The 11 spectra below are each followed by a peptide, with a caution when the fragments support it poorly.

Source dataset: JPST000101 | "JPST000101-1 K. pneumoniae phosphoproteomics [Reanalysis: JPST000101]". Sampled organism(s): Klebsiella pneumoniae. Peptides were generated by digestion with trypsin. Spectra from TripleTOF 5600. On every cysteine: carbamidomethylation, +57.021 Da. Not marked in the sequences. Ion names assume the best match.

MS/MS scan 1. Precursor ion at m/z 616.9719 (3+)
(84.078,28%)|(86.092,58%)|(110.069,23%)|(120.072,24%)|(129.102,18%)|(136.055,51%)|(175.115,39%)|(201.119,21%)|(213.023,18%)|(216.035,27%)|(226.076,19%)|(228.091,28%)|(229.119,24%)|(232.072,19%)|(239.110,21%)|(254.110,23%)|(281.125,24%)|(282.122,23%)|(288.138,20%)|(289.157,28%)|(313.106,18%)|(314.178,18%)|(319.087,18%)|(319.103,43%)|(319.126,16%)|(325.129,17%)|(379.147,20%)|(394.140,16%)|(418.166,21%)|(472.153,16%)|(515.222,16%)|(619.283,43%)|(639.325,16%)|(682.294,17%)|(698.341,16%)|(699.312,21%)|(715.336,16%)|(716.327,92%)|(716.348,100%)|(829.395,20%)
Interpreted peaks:
289.157	y2
319.103	b3
515.222	y4-NH3
619.283	y5
699.312	y6-NH3
716.327	y6
Match: SCAFLVADGVIPSNENR
How sure: very likely
Mass error: +5.6 ppm
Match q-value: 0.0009
Observed mass: 1847.894 Da

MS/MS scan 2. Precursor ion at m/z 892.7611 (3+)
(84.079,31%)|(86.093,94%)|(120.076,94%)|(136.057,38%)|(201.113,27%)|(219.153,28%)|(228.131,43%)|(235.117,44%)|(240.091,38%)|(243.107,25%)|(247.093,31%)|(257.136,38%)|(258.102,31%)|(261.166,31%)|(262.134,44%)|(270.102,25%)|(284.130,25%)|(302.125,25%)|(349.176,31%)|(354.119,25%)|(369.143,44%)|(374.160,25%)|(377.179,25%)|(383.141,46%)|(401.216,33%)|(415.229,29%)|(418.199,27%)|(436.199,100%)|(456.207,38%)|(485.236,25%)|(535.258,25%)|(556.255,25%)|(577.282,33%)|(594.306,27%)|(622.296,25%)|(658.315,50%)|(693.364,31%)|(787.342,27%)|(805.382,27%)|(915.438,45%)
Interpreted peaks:
262.134	y2
270.102	b3-H2O
349.176	y3
418.199	y4-H2O
436.199	y4
535.258	y5
622.296	y6
658.315	b6
787.342	b7
Match: ASEQELEQMASALFVSDFASVSSDK
How sure: toss-up
Observed mass: 2675.261 Da

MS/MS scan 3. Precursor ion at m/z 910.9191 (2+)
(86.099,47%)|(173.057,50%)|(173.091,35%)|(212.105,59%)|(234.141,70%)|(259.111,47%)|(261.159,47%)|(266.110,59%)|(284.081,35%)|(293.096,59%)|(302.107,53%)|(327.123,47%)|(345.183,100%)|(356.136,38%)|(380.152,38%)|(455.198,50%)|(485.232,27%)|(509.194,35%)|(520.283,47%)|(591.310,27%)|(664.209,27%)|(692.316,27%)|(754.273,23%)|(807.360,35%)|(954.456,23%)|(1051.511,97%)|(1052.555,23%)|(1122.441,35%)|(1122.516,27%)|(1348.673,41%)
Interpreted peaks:
86.099	imm(L/I)
173.057	b2
234.141	y2
345.183	y3-NH3
520.283	y5
807.360	y8
Match: GDQTAIIWEGDDASQSK
How sure: very likely
Mass error: +0.7 ppm
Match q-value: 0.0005
Observed mass: 1819.824 Da

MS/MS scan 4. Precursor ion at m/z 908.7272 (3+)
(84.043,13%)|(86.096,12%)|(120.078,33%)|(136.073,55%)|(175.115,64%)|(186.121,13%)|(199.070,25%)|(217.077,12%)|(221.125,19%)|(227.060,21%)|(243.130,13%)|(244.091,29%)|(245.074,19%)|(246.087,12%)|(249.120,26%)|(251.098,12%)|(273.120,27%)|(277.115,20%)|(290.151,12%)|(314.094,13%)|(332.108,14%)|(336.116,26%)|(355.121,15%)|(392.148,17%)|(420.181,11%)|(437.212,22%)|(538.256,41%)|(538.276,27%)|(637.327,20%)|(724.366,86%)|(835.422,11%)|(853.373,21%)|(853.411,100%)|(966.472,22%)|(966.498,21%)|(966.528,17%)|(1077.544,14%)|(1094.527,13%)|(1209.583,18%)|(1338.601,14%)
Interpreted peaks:
84.043	imm(E-H2O)
86.096	imm(L/I)
136.073	imm(Y)
244.091	internal-DQ
249.120	a2
273.120	y2-NH3
277.115	b2
290.151	y2
332.108	internal-DES
392.148	b3
420.181	y3-NH3
437.212	y3
538.256	y4
637.327	y5
724.366	y6
853.411	y7
966.498	y8
1094.527	y9
1209.583	y10
1338.601	y11
Match: FEDESMNVGDYVEDQIESVTFDR
How sure: near certain
Mass error: +1.9 ppm
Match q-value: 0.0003
Observed mass: 2723.160 Da

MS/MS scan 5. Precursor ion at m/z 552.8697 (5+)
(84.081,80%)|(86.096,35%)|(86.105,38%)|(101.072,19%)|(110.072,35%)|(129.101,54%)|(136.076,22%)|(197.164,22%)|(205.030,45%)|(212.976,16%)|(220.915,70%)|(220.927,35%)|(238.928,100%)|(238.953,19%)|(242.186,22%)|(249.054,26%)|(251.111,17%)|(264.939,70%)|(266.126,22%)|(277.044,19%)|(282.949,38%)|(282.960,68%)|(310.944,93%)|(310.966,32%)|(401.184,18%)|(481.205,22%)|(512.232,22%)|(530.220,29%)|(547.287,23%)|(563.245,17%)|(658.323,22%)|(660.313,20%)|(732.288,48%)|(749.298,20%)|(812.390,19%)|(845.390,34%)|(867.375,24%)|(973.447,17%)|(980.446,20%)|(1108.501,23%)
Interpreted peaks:
84.081	imm(K-NH3)
86.096	imm(L/I)
101.072	imm(Q)
110.072	imm(H)
129.101	y1-H2O
136.076	imm(Y)
242.186	b2
547.287	y5
658.323	y6-NH3
812.390	y7
973.447	b8
Match: KLSDEERDYIIGGQESQHQTNNAK
How sure: toss-up
Observed mass: 2759.312 Da

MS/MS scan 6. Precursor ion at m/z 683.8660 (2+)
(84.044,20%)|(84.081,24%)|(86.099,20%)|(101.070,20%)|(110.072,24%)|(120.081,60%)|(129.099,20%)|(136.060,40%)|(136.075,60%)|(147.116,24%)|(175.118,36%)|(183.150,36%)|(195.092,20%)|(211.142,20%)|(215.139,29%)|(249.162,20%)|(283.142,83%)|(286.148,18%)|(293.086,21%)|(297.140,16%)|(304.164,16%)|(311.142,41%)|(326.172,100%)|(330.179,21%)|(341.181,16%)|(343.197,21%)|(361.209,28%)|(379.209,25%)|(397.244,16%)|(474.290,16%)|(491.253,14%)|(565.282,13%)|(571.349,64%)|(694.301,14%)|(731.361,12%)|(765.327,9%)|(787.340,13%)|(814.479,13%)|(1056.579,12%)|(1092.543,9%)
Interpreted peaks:
84.044	imm(E-H2O)
84.081	imm(K-NH3)
86.099	imm(L/I)
120.081	imm(F)
136.075	imm(Y)
147.116	y1
283.142	a2
311.142	b2
326.172	internal-PID
343.197	y3-H2O
361.209	y3
474.290	y4
571.349	y5
814.479	y8
1056.579	y10
Match: FYLESGVPIDVK
How sure: near certain
Mass error: -0.4 ppm
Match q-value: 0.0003
Observed mass: 1365.717 Da

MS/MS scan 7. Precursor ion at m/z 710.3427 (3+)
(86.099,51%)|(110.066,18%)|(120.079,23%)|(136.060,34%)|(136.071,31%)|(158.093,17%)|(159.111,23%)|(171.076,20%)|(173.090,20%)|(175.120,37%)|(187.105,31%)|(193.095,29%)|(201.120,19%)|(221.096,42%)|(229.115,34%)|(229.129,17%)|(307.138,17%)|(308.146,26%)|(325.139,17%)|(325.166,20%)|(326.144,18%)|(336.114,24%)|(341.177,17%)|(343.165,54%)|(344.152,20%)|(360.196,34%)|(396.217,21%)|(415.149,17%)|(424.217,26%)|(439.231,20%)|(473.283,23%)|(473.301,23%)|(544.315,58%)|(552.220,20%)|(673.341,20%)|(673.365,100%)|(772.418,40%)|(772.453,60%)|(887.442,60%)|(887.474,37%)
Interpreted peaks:
86.099	imm(L/I)
120.079	imm(F)
158.093	y1-NH3
159.111	internal-VS-CO
173.090	b2
175.120	y1
187.105	internal-VS
229.115	internal-VE
229.129	y2-NH3
343.165	b4-H2O
360.196	y3
473.283	y4
544.315	y5
673.365	y6
772.418	y7
887.474	y8
Match: ATSTVSVGYDNFDVEALNAR
How sure: very likely
Mass error: -0.5 ppm
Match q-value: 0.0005
Observed mass: 2128.006 Da

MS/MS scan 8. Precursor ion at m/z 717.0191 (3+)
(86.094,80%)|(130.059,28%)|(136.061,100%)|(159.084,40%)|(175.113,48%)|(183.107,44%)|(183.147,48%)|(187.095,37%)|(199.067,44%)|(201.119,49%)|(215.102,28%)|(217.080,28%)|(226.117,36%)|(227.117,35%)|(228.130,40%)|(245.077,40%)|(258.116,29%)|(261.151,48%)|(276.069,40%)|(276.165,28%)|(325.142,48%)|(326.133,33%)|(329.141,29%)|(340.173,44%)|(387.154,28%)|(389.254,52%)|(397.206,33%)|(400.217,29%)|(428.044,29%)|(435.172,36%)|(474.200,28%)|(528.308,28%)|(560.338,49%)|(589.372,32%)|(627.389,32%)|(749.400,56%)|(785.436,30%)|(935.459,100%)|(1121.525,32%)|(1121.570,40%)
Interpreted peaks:
86.094	imm(L/I)
228.130	b2
276.165	y2
326.133	b3-NH3
387.154	internal-EGEA
389.254	y3
474.200	internal-SAWE
589.372	y5
749.400	y6
935.459	y8
1121.525	y10
Match: QVDVLSAWEGEADCTVITR
How sure: very likely
Mass error: +9.2 ppm
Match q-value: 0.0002
Observed mass: 2148.035 Da

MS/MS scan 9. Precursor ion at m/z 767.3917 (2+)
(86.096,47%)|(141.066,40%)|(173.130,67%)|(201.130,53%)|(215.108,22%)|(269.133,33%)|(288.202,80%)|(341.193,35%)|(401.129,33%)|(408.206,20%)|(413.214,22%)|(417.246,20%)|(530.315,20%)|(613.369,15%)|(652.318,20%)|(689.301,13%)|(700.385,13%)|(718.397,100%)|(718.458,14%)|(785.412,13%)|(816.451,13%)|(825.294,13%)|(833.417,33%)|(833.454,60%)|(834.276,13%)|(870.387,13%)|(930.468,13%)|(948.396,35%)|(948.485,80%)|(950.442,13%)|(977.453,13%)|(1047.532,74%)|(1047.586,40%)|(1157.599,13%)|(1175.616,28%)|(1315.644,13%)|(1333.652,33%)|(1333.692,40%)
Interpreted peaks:
86.096	imm(L/I)
173.130	a2
288.202	y2
417.246	y3
613.369	y5-H2O
718.397	y6
930.468	y8-H2O
1047.532	y9
1157.599	y10-H2O
1315.644	y12-H2O
1333.652	y12
Match: TVGTQVDDSTLELR
How sure: very likely
Mass error: +0.4 ppm
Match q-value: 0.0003
Observed mass: 1532.769 Da

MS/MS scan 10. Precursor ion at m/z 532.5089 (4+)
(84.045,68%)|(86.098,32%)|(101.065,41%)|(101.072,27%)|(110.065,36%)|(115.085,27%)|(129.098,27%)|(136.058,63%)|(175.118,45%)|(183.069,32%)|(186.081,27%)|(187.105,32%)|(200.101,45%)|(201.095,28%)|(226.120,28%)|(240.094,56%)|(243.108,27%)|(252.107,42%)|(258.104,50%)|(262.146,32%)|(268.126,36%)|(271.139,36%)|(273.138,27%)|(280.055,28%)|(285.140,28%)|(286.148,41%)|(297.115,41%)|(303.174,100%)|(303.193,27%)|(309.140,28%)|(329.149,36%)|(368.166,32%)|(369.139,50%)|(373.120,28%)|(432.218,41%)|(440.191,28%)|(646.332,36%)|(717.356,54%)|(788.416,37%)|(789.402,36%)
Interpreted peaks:
84.045	imm(E-H2O)
86.098	imm(L/I)
115.085	a2
175.118	y1
200.101	internal-GAA
243.108	internal-ANG
271.139	b3
286.148	y2-NH3
303.174	y2
432.218	y3
717.356	y6
Match: AAQAGEANGAALDAQAADVEQR
How sure: toss-up
Observed mass: 2126.006 Da

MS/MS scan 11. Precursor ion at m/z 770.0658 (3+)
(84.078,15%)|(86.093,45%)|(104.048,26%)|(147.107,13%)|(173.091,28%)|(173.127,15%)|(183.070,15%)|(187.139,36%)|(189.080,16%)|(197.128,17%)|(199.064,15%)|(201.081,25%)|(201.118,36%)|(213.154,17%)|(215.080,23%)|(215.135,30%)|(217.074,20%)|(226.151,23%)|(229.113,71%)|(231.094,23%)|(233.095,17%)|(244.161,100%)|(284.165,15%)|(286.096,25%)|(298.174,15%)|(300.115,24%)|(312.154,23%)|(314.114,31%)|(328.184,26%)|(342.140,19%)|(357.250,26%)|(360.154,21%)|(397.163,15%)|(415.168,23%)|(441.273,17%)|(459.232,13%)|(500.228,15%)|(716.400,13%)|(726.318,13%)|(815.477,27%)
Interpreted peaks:
173.091	a2
314.114	b3-H2O
357.250	y3
415.168	b4-H2O
716.400	y6
815.477	y7
Match: EAMTESITSDTLTLVEVMLPK
How sure: toss-up
Observed mass: 2307.176 Da